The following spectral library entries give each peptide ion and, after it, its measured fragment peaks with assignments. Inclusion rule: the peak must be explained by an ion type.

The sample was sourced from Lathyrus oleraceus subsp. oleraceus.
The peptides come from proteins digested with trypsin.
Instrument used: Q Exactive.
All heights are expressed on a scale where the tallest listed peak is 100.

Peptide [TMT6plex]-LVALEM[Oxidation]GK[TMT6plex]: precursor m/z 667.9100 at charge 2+
928.5718 | 10.46 = y7-CH4SO+
838.5233 | 5.94 = b6-CH4SO+
829.4975 | 22.43 = y6-CH4SO+
758.4631 | 14.26 = y5-CH4SO+
755.4886 | 22.41 = b5+
645.3771 | 11.59 = y4-CH4SO+
626.4428 | 18.54 = b4+
598.4493 | 5.50 = a4+
516.3355 | 17.71 = y3-CH4SO+
513.3599 | 38.17 = b3+
485.3653 | 5.07 = a3+
442.3224 | 31.60 = b2+
433.2965 | 21.46 = y2+
414.3277 | 15.91 = a2+
376.2758 | 17.30 = y1+
343.2539 | 47.96 = b1+
315.2593 | 25.20 = a1+
230.1701 | 100.00 = cleaved tag
Assignment confidence: 99%

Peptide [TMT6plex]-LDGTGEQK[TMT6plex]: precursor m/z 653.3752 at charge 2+
1305.7473 | 70.46 = parent+
963.4951 | 8.06 = y7+
930.4714 | 5.68 = b7+
848.4695 | 19.96 = y6+
802.4124 | 9.19 = b6+
774.4194 | 6.09 = y5-NH3+
690.3993 | 7.20 = y4+
673.3703 | 3.41 = b5+
633.3793 | 3.36 = y3+
616.3531 | 4.12 = b4+
588.3574 | 3.56 = a4+
515.3024 | 4.42 = b3+
504.3357 | 9.38 = y2+
487.3075 | 4.01 = a3+
458.2815 | 29.23 = b2+
376.2756 | 22.26 = y1+
343.2542 | 12.66 = b1+
315.2596 | 14.44 = a1+
230.1702 | 100.00 = cleaved tag
Assignment confidence: 99%